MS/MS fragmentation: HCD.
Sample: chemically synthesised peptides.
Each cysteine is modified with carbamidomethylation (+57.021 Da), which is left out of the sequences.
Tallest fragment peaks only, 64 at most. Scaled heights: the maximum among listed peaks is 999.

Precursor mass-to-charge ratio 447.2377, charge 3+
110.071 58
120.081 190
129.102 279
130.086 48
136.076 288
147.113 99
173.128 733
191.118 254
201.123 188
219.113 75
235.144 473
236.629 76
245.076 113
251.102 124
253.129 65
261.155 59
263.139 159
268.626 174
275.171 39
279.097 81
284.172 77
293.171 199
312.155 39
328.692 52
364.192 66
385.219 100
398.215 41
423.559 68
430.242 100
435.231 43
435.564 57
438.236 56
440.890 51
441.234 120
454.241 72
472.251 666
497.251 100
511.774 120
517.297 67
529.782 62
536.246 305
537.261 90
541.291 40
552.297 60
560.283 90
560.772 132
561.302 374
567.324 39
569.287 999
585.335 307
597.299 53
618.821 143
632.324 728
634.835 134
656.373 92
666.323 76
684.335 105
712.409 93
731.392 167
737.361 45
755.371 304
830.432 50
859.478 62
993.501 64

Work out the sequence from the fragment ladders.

The neutral mass is 1338.691 Da for the 3+ precursor at m/z 447.2377.

From the C-terminus, the y series, with water plus one proton (19.018) as its origin:
y1 147.113: +128.095 = K
y2 284.172: +137.059 = H
y3 385.219: +101.047 = T
y4 472.251: +87.032 = S
y5 585.335: +113.084 = L/I
y6 656.373: +71.038 = A
y8 830.432: +174.059 = a gap consistent with S + S
y9 993.501: +163.069 = Y
Gap from the last y ion to MH+: 346.20 = an open gap

From the N-terminus, the b series, with one proton (1.007) as its origin:
b2 219.113: +218.106 = maybe A + F; order not shown
b? 597.299: +378.186 = an open gap
b? 684.335: +87.036 = S
b? 755.371: +71.036 = A

b 219.113 plus y 993.501 differs from the neutral mass plus two protons by 128.09 = K
b 597.299 plus y 830.432 differs from the neutral mass plus two protons by 87.03 = S

The steps fix [218.106 Da]KYSSALSTHK, where a mass stands for residues that they leave open. L is written for L/I.

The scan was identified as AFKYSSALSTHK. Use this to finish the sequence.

218.106 = AF (calculated 218.106)
The whole peptide comes to 1338.693 Da, against 1338.691 measured.

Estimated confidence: 0.99
Fragment annotation: LS-CO internal (173.128) | y4 (472.251) | y10²⁺ (561.302) | y5 (585.335) | b7 (755.371) | Y immonium (136.076) | y1-H2O (129.102) | a2 (191.118) | y5²⁺ (293.171) | F immonium (120.081) | LS internal (201.123) | y11²⁺ (634.835) | YS internal (251.102) | precursor-H2O³⁺ (441.234) | b6 (684.335) | y3 (385.219) | y9²⁺ (497.251) | y1 (147.113) | y6 (656.373) | y2 (284.172) | y4²⁺ (236.629) | b6-H2O (666.323) | b2 (219.113) | y4-H2O (454.241) | y11³⁺ (423.559) | y9 (993.501) | y10-H2O²⁺ (552.297) | H immonium (110.071) | b5 (597.299) | y6²⁺ (328.692) | y8 (830.432) | y1-NH3 (130.086) | b7-H2O (737.361) | y5-H2O (567.324)